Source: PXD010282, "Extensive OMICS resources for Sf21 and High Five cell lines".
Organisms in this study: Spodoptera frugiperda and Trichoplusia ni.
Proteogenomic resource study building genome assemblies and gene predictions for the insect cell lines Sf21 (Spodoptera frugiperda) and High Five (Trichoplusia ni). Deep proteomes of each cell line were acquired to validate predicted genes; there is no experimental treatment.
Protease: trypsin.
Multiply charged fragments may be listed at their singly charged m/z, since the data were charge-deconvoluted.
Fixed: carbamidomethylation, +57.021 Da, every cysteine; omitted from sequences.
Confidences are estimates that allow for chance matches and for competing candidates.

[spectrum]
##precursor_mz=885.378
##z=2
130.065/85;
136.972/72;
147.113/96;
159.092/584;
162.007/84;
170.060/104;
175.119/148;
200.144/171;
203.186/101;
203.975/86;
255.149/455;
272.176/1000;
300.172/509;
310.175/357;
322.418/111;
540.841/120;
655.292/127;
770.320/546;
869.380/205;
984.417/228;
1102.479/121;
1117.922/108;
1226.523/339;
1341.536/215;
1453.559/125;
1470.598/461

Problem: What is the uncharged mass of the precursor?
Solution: Neutral mass = 2 × (m/z − 1.00728) = 1768.741 Da.

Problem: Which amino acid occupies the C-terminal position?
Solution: That is lysine (K).

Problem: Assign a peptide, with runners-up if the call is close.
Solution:
1. WLEDNQDVDSEEYK - near certain

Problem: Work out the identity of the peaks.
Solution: 272.176: a2, 159.092: W immonium, 770.320: y6, 300.172: b2, 1470.598: y12, 310.175: y2, 1226.523: y10, 984.417: y8, 1341.536: y11, 869.380: y7, 655.292: y5, 1453.559: y12-NH3, 147.113: y1

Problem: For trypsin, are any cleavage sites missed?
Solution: Count: 0.

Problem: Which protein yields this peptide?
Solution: Endoplasmic reticulum chaperone BIP (SFRICE016243.2, A0A2H1WX17, Spodoptera frugiperda), residues 606 to 619; number of other genes with the same peptide: 4.

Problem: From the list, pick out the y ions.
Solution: y1, y2, y5, y6, y7, y8, y10, y11 and y12.

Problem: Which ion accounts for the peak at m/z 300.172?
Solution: The ion b2 gives the peak at m/z 300.172; it corresponds to the first 2 residues (WL), charge 1+.